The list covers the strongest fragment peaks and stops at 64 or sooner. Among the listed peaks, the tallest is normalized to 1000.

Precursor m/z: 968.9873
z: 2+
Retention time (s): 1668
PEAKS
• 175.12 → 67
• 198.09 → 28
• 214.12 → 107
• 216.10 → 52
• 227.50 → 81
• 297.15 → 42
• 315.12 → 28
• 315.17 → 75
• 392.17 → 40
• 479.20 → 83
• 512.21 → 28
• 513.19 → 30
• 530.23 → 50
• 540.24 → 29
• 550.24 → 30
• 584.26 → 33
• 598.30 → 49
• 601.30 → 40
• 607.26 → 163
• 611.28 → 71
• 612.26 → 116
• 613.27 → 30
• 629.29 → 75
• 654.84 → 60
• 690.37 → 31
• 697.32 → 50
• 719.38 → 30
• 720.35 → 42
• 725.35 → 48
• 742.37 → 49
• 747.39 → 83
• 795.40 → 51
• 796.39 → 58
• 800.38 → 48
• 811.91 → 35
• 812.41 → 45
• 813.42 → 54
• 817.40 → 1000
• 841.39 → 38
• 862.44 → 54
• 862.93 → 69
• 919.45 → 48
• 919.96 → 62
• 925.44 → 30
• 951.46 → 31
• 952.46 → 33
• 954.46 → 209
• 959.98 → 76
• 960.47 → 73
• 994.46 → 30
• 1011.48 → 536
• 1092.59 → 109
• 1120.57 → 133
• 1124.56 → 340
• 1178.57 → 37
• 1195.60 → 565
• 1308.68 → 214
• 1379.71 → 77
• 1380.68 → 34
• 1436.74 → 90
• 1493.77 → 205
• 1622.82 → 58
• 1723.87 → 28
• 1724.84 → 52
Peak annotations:
y(1) 175.12
internal NT-H2O 198.09
b(2) 214.12
internal NT 216.10
b(3)-H2O 297.15
b(3) 315.17
y(3) 392.17
y(4) 479.20
b(6)-H2O 540.24
y(5) 550.24
y(12)++ 598.30
y(6) 607.26
b(7)-H2O 611.28
b(7)-NH3 612.26
b(7) 629.29
y(13)++ 654.84
y(14)++ 690.37
y(7) 720.35
b(8)-NH3 725.35
b(8) 742.37
y(16)++ 747.39
b(9)-H2O 795.40
b(9)-NH3 796.39
y(8)-NH3 800.38
y(17)++ 811.91
y(17)++ isotope 812.41
b(9) 813.42
y(8) 817.40
y(18)++ 862.44
y(18)++ isotope 862.93
y(19)++ 919.45
y(9) 954.46
prec-H2O++ 959.98
prec-NH3++ 960.47
y(10)-NH3 994.46
y(10) 1011.48
a(12) 1092.59
b(12) 1120.57
y(11) 1124.56
y(12)-NH3 1178.57
y(12) 1195.60
y(13) 1308.68
y(14) 1379.71
y(15) 1436.74
y(16) 1493.77
y(17) 1622.82
y(18) 1723.87
Putative IDs:
#1 VNTEGGAIALGHPLGASGC[Carbamidomethyl]R - 99%
Modifications: carbamidomethylation on C19
Formula: C80H133N27O27S
Theoretical neutral mass: 1935.9585 Da
Bonds covered: 18 of 19
From protein: Acetyl-CoA acetyltransferase 2 (ACAT2, Q17QI3)
Protein positions: 342-361
Neutral mass: 1935.960 Da

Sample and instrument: The sample under study is from Bos taurus. Sample details: strain: Holstein; material: rumen epithelium. Peptides were generated by digestion with trypsin. Spectra were acquired by HCD fragmentation; the instrument was Q Exactive HF.